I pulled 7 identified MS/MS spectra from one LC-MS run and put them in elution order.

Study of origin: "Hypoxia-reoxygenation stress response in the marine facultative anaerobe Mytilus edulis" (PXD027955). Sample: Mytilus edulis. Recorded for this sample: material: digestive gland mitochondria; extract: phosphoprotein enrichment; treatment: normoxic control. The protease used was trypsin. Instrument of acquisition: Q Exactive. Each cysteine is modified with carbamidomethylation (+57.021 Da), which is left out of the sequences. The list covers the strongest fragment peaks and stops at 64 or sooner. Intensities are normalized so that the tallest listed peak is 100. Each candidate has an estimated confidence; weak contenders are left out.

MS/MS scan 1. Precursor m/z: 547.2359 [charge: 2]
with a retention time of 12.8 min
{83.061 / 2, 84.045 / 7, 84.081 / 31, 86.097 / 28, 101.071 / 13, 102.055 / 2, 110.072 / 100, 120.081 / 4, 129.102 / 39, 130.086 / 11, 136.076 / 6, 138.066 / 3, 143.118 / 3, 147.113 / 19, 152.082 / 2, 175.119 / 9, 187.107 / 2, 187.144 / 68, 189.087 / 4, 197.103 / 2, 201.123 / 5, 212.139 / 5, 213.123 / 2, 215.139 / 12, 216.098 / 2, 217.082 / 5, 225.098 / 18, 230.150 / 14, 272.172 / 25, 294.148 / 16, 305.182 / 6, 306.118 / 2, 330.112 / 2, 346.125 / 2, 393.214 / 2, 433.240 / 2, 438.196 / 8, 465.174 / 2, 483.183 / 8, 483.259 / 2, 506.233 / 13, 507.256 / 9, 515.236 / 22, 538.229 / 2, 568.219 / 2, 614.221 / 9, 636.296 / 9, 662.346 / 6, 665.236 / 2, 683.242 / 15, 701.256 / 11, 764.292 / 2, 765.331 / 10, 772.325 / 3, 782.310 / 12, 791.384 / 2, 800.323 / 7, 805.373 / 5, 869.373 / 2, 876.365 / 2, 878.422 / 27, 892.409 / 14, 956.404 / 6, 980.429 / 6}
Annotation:
- y1, 147.11
- y2, 294.15
- y3, 393.21
- y7, 869.37
- y8, 956.40
- b2, 225.10
- b4, 483.18
- b5, 614.22
- b6, 701.26
- b7, 800.32
- y1-H2O, 129.10
- y1-NH3, 130.09
- y2-CH4SO, 230.15
- y7-CH4SO, 805.37
- y8-CH4SO, 892.41
- b4-H2O, 465.17
- b6-H2O, 683.24
- b7-H2O, 782.31
- a2, 197.10
- a7, 772.33
- precursor-CH4SO++, 515.24
- precursor-H2O++, 538.23
- SEE internal, 346.13
- imm E-H2O, 84.05
- imm K-NH3, 84.08
- imm E, 102.06
- imm H, 110.07
Proposed sequence: HSEEMSVM[Oxidation]K
Conf.: near certain
Error: -0.7 ppm; Matched intensity: 55%; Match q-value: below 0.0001; Taxon: Mytilus edulis; Precursor neutral mass: 1092.457 Da

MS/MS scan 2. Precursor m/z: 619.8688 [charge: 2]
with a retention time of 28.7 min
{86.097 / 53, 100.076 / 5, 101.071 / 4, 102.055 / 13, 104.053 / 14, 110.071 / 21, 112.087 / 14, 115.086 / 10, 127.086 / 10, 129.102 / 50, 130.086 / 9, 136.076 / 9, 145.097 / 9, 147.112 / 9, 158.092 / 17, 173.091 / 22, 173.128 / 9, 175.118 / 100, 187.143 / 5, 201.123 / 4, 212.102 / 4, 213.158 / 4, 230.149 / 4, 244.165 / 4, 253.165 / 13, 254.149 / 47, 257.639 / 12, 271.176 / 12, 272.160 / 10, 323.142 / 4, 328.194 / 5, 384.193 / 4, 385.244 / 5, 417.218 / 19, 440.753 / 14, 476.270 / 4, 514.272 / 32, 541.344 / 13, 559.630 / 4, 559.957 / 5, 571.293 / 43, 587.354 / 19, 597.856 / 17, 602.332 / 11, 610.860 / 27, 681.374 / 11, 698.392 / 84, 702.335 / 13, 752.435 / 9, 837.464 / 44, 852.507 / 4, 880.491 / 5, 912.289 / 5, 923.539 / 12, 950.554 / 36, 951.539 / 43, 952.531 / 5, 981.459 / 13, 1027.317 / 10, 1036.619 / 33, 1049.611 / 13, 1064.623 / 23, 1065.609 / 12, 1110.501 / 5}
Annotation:
- y1, 175.12
- y6, 698.39
- b2, 173.09
- b3, 272.16
- b4, 385.24
- b5, 541.34
- b5++, 271.18
- b7, 752.44
- b8, 880.49
- b8++, 440.75
- b9, 951.54
- b9++, 476.27
- b10, 1064.62
- y1-NH3, 158.09
- y7-NH3, 837.46
- y8-NH3, 950.55
- y9-NH3, 1049.61
- b3-H2O, 254.15
- a2, 145.10
- a3, 244.17
- a8, 852.51
- a9, 923.54
- a10, 1036.62
- precursor-H2O++, 610.86
- TV-CO internal, 173.13
- TV internal, 201.12
- PN internal, 212.10
- VI internal, 213.16
- imm L/I, 86.10
- imm Q, 101.07
- imm R-NH3, 112.09
Proposed sequence: ATVIRPNQAIR
Conf.: near certain
Error: -2.0 ppm; Matched intensity: 62%; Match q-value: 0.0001; Precursor neutral mass: 1237.723 Da

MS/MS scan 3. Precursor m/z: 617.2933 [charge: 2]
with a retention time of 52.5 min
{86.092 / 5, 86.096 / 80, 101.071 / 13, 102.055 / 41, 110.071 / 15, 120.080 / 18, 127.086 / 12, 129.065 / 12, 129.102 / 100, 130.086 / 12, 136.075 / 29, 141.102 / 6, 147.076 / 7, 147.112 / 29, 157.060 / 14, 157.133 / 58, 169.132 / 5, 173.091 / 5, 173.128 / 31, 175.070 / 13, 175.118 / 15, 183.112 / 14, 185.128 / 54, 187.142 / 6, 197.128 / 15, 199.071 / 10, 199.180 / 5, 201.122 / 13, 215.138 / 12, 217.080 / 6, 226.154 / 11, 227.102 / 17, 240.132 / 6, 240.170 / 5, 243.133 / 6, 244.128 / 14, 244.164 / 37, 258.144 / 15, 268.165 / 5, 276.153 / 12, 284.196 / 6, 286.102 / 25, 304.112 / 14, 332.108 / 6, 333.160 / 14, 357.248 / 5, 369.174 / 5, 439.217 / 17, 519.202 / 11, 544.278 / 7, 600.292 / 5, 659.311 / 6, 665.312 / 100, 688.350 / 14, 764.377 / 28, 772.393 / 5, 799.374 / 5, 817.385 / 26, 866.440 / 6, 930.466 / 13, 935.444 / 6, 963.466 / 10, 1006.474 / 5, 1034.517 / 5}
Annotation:
- y1, 147.11
- y2, 244.16
- y3, 357.25
- y6, 688.35
- y7, 817.39
- y8, 930.47
- b2, 175.07
- b3, 304.11
- y1-H2O, 129.10
- y1-NH3, 130.09
- y2-H2O, 226.15
- y7-H2O, 799.37
- b2-H2O, 157.06
- b3-H2O, 286.10
- a2, 147.08
- SED internal, 332.11
- imm L/I, 86.10
- imm E, 102.06
Proposed sequence: SSEIESEDLPK
Conf.: near certain
Error: -4.2 ppm; Matched intensity: 40%; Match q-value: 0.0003; Precursor neutral mass: 1232.572 Da

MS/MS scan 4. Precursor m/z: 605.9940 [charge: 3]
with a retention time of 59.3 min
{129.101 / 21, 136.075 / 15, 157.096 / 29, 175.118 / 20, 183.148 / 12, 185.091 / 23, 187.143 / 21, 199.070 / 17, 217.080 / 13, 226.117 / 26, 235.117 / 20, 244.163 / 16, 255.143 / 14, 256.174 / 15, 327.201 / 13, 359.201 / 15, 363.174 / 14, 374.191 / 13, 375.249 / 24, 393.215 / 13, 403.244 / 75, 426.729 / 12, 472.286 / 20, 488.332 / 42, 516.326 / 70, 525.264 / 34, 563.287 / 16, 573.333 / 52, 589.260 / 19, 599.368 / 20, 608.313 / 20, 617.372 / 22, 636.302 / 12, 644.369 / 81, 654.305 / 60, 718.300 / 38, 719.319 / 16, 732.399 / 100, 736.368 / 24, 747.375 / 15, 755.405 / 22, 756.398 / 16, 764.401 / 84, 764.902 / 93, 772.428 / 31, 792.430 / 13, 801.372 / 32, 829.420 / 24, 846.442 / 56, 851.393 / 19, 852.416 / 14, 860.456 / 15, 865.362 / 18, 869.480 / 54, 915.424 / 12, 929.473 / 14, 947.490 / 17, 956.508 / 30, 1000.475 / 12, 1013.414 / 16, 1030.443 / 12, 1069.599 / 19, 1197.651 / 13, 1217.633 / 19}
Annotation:
- y1, 175.12
- y3, 359.20
- y4, 472.29
- y5, 573.33
- y6, 644.37
- y7, 772.43
- y8, 869.48
- y9, 956.51
- y10, 1069.60
- y11, 1197.65
- b2, 185.09
- b7, 747.38
- b7++, 374.19
- b8, 860.46
- b9, 947.49
- y2-NH3, 255.14
- y7-NH3, 755.41
- y8-NH3++, 426.73
- b9-H2O, 929.47
- a2, 157.10
- PHQ internal, 363.17
- PHQIS internal, 563.29
Proposed sequence: SPLSPHQISPQATLSPR
Conf.: near certain
Error: -2.0 ppm; Matched intensity: 31%; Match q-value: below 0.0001; Taxon: Mytilus edulis; Precursor neutral mass: 1814.960 Da

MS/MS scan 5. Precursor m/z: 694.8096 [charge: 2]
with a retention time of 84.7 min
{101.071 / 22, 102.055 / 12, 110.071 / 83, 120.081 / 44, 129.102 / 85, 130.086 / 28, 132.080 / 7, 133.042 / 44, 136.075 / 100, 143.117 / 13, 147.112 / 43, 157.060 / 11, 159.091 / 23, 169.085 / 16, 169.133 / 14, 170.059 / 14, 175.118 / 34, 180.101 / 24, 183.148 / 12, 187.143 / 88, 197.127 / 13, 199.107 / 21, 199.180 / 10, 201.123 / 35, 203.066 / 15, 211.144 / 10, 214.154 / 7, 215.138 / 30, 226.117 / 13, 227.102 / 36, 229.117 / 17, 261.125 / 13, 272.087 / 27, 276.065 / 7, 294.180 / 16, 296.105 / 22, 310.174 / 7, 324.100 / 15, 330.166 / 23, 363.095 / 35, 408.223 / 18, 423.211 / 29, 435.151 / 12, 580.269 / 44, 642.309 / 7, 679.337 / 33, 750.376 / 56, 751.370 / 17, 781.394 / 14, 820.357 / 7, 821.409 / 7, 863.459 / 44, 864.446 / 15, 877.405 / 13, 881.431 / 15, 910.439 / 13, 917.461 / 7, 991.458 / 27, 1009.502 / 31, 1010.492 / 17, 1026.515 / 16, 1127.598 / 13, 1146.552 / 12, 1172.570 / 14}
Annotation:
- y1, 147.11
- y2, 294.18
- y3, 408.22
- y5, 580.27
- y6, 679.34
- y7, 750.38
- y8, 863.46
- y9, 1026.52
- b2, 203.07
- b3, 363.10
- y1-H2O, 129.10
- y1-NH3, 130.09
- y9-NH3, 1009.50
- imm F, 120.08
- imm C(cam), 133.04
- imm Y, 136.08
Proposed sequence: SDCYLAVGDNFK
Conf.: near certain
Error: -2.3 ppm; Matched intensity: 42%; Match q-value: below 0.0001; Taxon: Mytilus edulis; Precursor neutral mass: 1387.605 Da

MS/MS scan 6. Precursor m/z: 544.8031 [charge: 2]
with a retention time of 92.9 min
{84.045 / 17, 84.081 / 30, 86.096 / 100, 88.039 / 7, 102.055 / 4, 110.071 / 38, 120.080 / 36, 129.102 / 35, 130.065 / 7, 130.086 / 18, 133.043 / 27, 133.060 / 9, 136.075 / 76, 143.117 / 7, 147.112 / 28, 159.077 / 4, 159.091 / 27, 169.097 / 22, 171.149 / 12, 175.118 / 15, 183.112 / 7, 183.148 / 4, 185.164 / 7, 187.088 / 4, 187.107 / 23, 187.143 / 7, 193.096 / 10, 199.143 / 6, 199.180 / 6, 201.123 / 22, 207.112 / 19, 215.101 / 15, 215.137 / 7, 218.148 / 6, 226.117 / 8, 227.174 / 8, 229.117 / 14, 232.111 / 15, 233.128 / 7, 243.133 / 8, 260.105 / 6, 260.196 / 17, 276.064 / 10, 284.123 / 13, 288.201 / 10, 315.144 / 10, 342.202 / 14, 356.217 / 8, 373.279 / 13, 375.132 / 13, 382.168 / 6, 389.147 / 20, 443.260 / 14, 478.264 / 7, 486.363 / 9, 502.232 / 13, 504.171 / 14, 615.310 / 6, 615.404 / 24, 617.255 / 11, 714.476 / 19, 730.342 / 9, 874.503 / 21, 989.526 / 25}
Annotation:
- y1, 147.11
- y2, 260.20
- y3, 373.28
- y4, 486.36
- y5, 615.40
- y6, 714.48
- y7, 874.50
- y8, 989.53
- b2, 215.10
- b3, 375.13
- y1-H2O, 129.10
- y1-NH3, 130.09
- a2, 187.11
- VEL internal, 342.20
- ELL internal, 356.22
- CVE internal, 389.15
- CVEL internal, 502.23
- DCVE internal, 504.17
- imm E-H2O, 84.05
- imm K-NH3, 84.08
- imm L/I, 86.10
- imm D, 88.04
- imm E, 102.06
- imm C(cam), 133.04
Proposed sequence: VDCVELLLK
Conf.: near certain
Error: -2.8 ppm; Matched intensity: 50%; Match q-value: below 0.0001; Taxon: Mytilus edulis; Precursor neutral mass: 1087.592 Da

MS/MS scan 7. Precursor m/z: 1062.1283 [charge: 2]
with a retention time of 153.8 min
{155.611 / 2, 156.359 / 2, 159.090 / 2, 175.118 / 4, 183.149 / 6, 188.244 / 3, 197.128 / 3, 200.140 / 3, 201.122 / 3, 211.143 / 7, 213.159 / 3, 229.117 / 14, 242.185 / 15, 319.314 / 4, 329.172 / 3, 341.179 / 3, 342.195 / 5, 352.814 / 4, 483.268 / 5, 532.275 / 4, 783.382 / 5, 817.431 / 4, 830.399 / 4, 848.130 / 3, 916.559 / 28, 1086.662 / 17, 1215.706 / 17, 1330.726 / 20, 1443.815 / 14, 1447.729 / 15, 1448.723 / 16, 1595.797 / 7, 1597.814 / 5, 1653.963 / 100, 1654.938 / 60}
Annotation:
- y1, 175.12
- y8, 916.56
- y10, 1086.66
- y11, 1215.71
- y12, 1330.73
- y13, 1443.82
- y15, 1653.96
- b2, 229.12
- a2, 201.12
- PI-CO internal, 183.15
- PI internal, 211.14
- LK internal, 242.19
Proposed sequence: IDLKPILDEGIPILASFLR
Conf.: very likely
Error: +0.9 ppm; Matched intensity: 59%; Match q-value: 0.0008; Taxon: Mytilus edulis; Precursor neutral mass: 2122.242 Da